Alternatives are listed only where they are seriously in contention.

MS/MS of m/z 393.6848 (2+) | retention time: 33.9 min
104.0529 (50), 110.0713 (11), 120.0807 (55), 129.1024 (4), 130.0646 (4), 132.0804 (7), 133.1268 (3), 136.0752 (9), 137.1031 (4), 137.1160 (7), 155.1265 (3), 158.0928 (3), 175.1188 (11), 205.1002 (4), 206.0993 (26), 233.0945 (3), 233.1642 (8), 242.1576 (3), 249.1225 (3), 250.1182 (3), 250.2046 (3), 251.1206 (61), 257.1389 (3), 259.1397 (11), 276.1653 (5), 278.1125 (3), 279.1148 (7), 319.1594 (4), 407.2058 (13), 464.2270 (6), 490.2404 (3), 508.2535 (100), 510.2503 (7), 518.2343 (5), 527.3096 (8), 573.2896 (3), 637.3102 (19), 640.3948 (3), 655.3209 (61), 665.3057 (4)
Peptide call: MFTMTR
Confidence: 99%
Modified residues: none
Elemental formula: C33H55N9O9S2
Source protein: Sp110 nuclear body protein (SP110, Q9HB58)
Location: 1-6
Species: Homo sapiens
Precursor neutral mass: 785.355 Da
Stretches of unproven order: none
Fragment assignments: 508.2535 y4 | 655.3209 y5 | 251.1206 a2 | 120.0807 immonium F | 104.0529 immonium M | 637.3102 y5-H2O | 407.2058 y3 | 175.1188 y1 | 259.1397 y2-NH3 | 279.1148 b2 | 276.1653 y2 | 205.1002 int(TM-CO) | 319.1594 y5-H2O^2 | 249.1225 int(FT) | 490.2404 y4-H2O | 233.0945 int(TM) | 158.0928 y1-NH3

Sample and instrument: The sample is from Homo sapiens. Sample details: extract: whole proteome; method: triplex SILAC (light/medium/heavy), basic reversed-phase fractionation, Q Exactive; silac mix: light lenalidomide 1 uM, medium lenalidomide 10 uM, heavy DMSO; fraction: 10. Protease used: trypsin. Fragmentation type: HCD.